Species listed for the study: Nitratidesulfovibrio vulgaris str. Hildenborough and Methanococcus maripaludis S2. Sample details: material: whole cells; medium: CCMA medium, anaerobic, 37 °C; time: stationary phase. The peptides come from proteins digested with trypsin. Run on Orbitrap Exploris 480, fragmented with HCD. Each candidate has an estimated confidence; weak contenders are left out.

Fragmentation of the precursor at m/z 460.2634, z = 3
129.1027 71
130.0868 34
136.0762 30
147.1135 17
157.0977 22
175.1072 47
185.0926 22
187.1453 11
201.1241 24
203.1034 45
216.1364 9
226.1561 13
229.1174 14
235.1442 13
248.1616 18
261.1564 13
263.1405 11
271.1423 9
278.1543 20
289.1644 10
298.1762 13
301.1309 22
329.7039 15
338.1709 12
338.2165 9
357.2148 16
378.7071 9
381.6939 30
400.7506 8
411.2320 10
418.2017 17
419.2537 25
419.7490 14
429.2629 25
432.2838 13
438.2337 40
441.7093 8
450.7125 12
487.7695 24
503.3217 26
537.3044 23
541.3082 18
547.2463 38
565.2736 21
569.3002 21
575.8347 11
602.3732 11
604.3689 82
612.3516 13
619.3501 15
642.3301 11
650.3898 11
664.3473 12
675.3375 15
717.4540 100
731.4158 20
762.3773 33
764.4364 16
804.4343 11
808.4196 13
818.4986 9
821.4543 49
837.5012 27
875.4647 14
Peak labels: y5 at 541.31, y6 +A at 612.35, y8 +PK at 837.50, y8 2+ at 419.25, y11 2+ +VDV at 575.83, b2 +VE at 229.12, b8-NH3 at 821.45, b8-NH3 2+ at 411.23, a2 at 201.12
Suggested sequence: VEVDVPKAPATPR
Confidence in the match: 0.90
Mods: none; Mass error: +4.9 ppm; Backbone bonds with an ion: 4 of 12; From protein: Methyl-accepting chemotaxis protein (DVU_1962, Q72AN0); Position in protein: 692-704; Observed mass: 1377.768 Da; Order taken from the database: V1-E2, V3-V5, P6-K7, P9-R13
Probably co-isolated: KFKAEVYVLSKEEGGR (4+, m/z 460.76): y3 at 289.16, y5 at 547.25, y7 at 762.38, y8 at 875.46